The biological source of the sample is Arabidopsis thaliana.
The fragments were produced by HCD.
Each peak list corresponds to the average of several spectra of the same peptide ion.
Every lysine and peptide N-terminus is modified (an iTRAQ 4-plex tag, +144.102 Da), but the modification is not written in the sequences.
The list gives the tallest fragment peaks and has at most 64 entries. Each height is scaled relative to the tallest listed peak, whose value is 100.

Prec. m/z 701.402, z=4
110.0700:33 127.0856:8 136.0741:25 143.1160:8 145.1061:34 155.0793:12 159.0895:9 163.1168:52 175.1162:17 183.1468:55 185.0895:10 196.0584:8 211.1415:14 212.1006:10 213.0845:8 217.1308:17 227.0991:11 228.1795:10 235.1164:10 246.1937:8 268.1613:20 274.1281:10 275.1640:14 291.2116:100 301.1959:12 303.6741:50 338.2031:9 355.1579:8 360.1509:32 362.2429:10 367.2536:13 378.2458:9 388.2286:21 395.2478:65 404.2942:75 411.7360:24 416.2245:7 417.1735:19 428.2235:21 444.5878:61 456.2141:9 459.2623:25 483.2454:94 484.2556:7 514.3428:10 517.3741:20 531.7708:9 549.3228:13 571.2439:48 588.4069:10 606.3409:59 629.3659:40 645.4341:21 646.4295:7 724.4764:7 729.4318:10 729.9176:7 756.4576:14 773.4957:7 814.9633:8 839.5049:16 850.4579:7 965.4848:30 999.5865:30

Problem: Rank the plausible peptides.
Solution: LHPGGPFDPLGLAKDPEQGALLK (0.99)

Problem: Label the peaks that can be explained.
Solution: 291.2116 -> y1, 483.2454 -> b8^2, 404.2942 -> y2, 395.2478 -> b2, 606.3409 -> b5, 183.1468 -> int(PL-CO), 303.6741 -> b5^2, 571.2439 -> int(PGGPFD), 145.1061 -> tag ion, 110.0700 -> imm H, 360.1509 -> int(PFD), 999.5865 -> y8, 965.4848 -> b8, 459.2623 -> int(AKD), 388.2286 -> int(KD), 645.4341 -> y5, 268.1613 -> int(PLG), 517.3741 -> y3, 417.1735 -> int(GPFD), 756.4576 -> y6-NH3, 211.1415 -> int(PL), 275.1640 -> b4^2, 367.2536 -> a2, 549.3228 -> b4, 155.0793 -> int(PG), 227.0991 -> int(PE), 514.3428 -> int(GLAK), 185.0895 -> int(DP-CO), 235.1164 -> int(HP), 588.4069 -> y4, 212.1006 -> int(PGG), 531.7708 -> b9^2, 456.2141 -> int(PGGPF), 355.1579 -> int(PEQ), 127.0856 -> int(PG-CO), 213.0845 -> int(DP), 850.4579 -> b7, 773.4957 -> y6, 646.4295 -> y5 isotope, 724.4764 -> int(PLGLAK)

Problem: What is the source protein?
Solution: Chlorophyll a-b binding protein CP26, chloroplastic (LHCB5, Q9XF89), residues 200 to 222.

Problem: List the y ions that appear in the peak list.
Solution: y1, y2, y3, y4, y5, y6 and y8.